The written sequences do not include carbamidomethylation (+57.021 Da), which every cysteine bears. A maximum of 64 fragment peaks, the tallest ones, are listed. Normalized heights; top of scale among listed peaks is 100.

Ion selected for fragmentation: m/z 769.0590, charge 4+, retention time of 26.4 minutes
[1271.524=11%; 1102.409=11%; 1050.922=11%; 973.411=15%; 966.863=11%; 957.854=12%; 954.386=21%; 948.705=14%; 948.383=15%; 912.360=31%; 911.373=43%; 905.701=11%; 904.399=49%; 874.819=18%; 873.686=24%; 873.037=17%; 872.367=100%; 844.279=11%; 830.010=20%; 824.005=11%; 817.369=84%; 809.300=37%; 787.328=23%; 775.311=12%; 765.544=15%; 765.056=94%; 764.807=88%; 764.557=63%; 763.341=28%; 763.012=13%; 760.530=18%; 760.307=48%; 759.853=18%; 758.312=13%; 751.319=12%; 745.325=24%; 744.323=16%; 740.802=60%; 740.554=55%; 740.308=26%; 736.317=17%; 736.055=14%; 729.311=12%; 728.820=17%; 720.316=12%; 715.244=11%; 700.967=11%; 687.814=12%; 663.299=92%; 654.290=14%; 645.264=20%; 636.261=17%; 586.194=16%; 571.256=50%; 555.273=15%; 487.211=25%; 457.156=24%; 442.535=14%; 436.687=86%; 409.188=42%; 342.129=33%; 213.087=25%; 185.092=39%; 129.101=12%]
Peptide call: DPEDEEEEEEEKEMPSPATPSSHCER [firm, 99%]
Chemical formula: C122H185N33O56S2 | Matched intensity: 57% | Bond coverage: 13 of 25 | Order taken from the database: D1-P2, E9-E13, P15-S16, P17-A18, S21-R26
Annotated peaks:
[1271.524=11% none; 1102.409=11% none; 1050.922=11% b18^2+; 973.411=15% y8; 966.863=11% b16^2+; 957.854=12% b16-H2O^2+; 954.386=21% y24^3+; 948.705=14% none; 948.383=15% none; 912.360=31% none; 911.373=43% y23^3+; 905.701=11% none; 904.399=49% none; 874.819=18% b14^2+; 873.686=24% none; 873.037=17% y22^3+; 872.367=100% y7; 844.279=11% b7; 830.010=20% y21^3+; 824.005=11% none; 817.369=84% none; 809.300=37% b13^2+; 787.328=23% none; 775.311=12% y6; 765.544=15% none; 765.056=94% prec-NH3^4+ isotope; 764.807=88% prec-NH3^4+; 764.557=63% prec-H2O^4+; 763.341=28% none; 763.012=13% none; 760.530=18% none; 760.307=48% none; 759.853=18% none; 758.312=13% none; 751.319=12% none; 745.325=24% none; 744.323=16% none; 740.802=60% none; 740.554=55% none; 740.308=26% none; 736.317=17% none; 736.055=14% none; 729.311=12% none; 728.820=17% y13^2+; 720.316=12% y13-NH3^2+; 715.244=11% b6; 700.967=11% y18^3+; 687.814=12% none; 663.299=92% y12^2+; 654.290=14% y12-H2O^2+; 645.264=20% none; 636.261=17% none; 586.194=16% b5; 571.256=50% y10^2+; 555.273=15% none; 487.211=25% y8^2+; 457.156=24% b4; 442.535=14% y12^3+; 436.687=86% y7^2+; 409.188=42% none; 342.129=33% b3; 213.087=25% b2; 185.092=39% a2; 129.101=12% none]

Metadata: Sample conditions: run type: standard. Dissociation method: HCD. The peptides are synthetic standards.